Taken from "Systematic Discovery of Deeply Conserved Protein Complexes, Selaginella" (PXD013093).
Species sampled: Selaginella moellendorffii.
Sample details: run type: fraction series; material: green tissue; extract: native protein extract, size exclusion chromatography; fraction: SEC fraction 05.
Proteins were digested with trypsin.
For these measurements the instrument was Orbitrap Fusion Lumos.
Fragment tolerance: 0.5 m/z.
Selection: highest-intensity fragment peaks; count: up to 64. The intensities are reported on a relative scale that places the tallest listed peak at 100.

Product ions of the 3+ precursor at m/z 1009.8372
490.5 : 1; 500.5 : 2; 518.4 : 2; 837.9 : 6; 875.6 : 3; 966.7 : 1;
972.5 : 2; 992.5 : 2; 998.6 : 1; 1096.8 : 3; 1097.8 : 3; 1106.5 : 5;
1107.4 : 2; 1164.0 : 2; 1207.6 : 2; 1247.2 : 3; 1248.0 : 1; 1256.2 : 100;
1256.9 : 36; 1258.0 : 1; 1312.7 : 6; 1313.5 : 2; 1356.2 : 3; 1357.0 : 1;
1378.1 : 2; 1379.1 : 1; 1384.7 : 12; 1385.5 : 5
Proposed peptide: LFGSLPSDGTTAADLVEKEPAFFTGSDVR
How sure: 0.90
Modifications: none
Elemental formula: C135H207N33O46
Calculated mass: 3026.4873 Da
Mass error: +0.8 ppm
Explained intensity: 9%
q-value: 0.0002
Species: Selaginella moellendorffii
Observed mass: 3026.490 Da
Order taken from the database: F2-D8, G9-E17, K18-E19, P20-R29
Assigned peaks:
837.9 b17++
972.5 y28+++
1096.8 y10
1097.8 y10 isotope
1106.5 y21++